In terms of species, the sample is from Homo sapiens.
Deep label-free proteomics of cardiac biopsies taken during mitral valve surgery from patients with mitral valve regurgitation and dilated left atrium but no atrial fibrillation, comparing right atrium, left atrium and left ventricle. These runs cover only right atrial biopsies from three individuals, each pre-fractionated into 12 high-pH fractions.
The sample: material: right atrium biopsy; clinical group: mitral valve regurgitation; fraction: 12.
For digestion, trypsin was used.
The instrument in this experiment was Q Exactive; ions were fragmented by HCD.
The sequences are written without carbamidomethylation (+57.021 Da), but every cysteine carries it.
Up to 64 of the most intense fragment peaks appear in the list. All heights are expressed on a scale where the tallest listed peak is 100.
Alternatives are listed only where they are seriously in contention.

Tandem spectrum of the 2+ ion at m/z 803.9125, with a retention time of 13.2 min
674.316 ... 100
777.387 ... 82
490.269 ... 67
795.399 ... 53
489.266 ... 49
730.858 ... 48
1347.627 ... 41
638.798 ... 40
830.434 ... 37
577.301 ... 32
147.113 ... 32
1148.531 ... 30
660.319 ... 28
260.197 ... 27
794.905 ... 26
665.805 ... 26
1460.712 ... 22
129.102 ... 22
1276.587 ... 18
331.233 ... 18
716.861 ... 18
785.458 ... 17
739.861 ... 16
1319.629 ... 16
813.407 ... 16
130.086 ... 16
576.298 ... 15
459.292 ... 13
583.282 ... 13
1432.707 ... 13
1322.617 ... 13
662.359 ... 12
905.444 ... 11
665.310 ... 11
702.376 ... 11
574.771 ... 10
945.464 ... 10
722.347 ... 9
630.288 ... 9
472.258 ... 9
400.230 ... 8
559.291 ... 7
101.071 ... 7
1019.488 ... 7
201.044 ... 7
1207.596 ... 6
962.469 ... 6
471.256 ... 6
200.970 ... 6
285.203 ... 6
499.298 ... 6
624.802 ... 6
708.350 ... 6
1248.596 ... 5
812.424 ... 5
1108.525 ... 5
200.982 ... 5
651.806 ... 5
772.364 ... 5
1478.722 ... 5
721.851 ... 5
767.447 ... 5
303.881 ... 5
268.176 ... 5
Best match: KRDVYDQGGEQAIK (very strong)
Theoretical neutral mass: 1605.8111 Da
Precursor error: -0.4 ppm
Intensity explained: 74%
Backbone bonds with an ion: 13 of 13
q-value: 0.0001
Observed mass: 1605.810 Da
Order taken from the database: none
Fragment matches: y1 = 147.113; y2 = 260.197; y3 = 331.233; y4 = 459.292; y7 = 702.376; y8 = 830.434; y9 = 945.464; y10 = 1108.525; y11 = 1207.596; y12 = 1322.617; y13 = 1478.722; y13++ = 739.861; b2 = 285.203; b3 = 400.230; b4 = 499.298; b5 = 662.359; b6 = 777.387; b7 = 905.444; b8 = 962.469; b9 = 1019.488; b10 = 1148.531; b10++ = 574.771; b11 = 1276.587; b11++ = 638.798; b12 = 1347.627; b12++ = 674.316; b13 = 1460.712; b13++ = 730.858; y1-H2O = 129.102; y1-NH3 = 130.086; y8-H2O = 812.424; y8-NH3 = 813.407; b2-NH3 = 268.176; b11-NH3++ = 630.288; b12-H2O++ = 665.310; b12-NH3++ = 665.805; b13-H2O++ = 721.851; b13-NH3++ = 722.347; a11 = 1248.596; a12 = 1319.629; a13 = 1432.707; precursor-H2O++ = 794.905; precursor-NH3++ = 795.399; imm(Q) = 101.071